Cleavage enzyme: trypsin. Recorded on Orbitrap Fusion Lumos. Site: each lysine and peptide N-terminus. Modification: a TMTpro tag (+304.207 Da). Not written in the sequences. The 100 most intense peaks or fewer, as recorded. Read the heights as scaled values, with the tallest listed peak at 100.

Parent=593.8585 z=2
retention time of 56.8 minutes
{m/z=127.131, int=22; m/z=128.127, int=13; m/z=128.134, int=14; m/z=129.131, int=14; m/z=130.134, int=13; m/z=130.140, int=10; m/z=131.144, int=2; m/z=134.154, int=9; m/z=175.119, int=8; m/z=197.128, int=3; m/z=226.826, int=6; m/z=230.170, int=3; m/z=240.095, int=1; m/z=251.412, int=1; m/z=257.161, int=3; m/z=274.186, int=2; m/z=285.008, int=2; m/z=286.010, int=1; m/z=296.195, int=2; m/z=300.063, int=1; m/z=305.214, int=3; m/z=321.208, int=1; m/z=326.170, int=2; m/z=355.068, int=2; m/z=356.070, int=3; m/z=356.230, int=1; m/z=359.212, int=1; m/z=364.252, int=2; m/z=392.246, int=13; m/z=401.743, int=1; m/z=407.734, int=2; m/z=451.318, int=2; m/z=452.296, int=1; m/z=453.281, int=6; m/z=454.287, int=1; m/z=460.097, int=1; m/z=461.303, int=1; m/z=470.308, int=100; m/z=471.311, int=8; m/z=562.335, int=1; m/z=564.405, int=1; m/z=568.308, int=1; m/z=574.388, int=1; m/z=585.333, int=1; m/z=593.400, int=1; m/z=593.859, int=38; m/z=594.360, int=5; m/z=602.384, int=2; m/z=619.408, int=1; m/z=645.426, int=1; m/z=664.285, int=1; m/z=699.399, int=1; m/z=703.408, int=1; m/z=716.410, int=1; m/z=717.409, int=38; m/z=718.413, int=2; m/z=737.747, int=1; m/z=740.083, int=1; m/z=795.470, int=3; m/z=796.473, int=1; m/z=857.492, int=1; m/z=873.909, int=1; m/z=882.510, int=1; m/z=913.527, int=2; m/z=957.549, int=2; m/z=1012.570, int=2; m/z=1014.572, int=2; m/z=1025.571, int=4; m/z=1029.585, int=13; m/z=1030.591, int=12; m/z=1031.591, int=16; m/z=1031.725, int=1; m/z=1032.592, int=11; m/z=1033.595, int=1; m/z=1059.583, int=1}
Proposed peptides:
  SPLDPVVR (confidence 0.99)
PTMs: only the fixed ones | Molecular formula: C47[13C]7H92N12[15N]2O15 | Monoisotopic mass: 1185.7042 Da | Error: -1.5 ppm | Matched intensity: 78% | Backbone bonds with an ion: 5 of 7 | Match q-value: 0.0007 | Residues the ladder does not order: P2-L3, P5-V6
Labelled peaks: 175.119 [y_1], 274.186 [y_2], 470.308 [y_4], 585.333 [y_5], 795.470 [y_7], 392.246 [b_1], 602.384 [b_3], 717.409 [b_4], 913.527 [b_6], 257.161 [y_2-NH3], 356.230 [y_3-NH3], 452.296 [y_4-H2O], 453.281 [y_4-NH3], 568.308 [y_5-NH3], 699.399 [b_4-H2O], 364.252 [a_1], 461.303 [a_2], 574.388 [a_3], 593.859 [precursor^2+], 197.128 [internal PV], 296.195 [internal PVV], 326.170 [internal PLD], 305.214 [cleaved tag], 127.131 [tag reporter], 128.127 [tag reporter], 128.134 [tag reporter], 129.131 [tag reporter], 130.134 [tag reporter], 130.140 [tag reporter], 131.144 [tag reporter], 134.154 [tag reporter], 454.287 [y_4-NH3 13C], 471.311 [y_4 13C], 594.360 [precursor^2+ 13C], 718.413 [b_4 13C], 796.473 [y_7 13C]